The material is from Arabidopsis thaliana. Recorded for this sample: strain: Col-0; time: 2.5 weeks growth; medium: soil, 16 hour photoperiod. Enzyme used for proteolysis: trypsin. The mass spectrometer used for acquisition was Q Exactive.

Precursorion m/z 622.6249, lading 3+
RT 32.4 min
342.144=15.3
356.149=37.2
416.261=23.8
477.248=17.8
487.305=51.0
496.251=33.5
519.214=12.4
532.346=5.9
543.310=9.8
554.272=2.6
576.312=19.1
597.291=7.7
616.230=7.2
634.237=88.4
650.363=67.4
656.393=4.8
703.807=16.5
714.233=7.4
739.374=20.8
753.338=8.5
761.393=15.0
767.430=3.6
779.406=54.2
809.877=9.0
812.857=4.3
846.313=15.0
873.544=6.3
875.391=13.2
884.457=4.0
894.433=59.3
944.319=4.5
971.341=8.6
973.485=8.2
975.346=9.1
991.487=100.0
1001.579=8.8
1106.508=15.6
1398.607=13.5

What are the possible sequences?
IQPEEYDPDEYAIQR
Estimated confidence: near certain

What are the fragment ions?
356.149 = internal PEE, 416.261 = y3, 487.305 = y4, 496.251 = y8^2, 597.291 = b5, 634.237 = internal PEEYD, 650.363 = y5, 761.393 = y6-H2O, 779.406 = y6, 812.857 = y13^2, 875.391 = b7, 894.433 = y7, 973.485 = y8-H2O, 991.487 = y8, 1106.508 = y9, 1398.607 = y11

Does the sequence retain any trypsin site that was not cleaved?
None present.

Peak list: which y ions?
y3, y4, y5, y6, y7, y8, y9, y11 and y13.

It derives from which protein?
(thale cress) hypothetical protein (AT9943_LOCUS2717, A0A7G2E0N1), residues 289 to 303; the same sequence is also encoded elsewhere (other genes: 3).

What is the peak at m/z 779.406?
The peak at m/z 779.406 is the ion y6, which here means the last 6 residues (EYAIQR), charge 1+.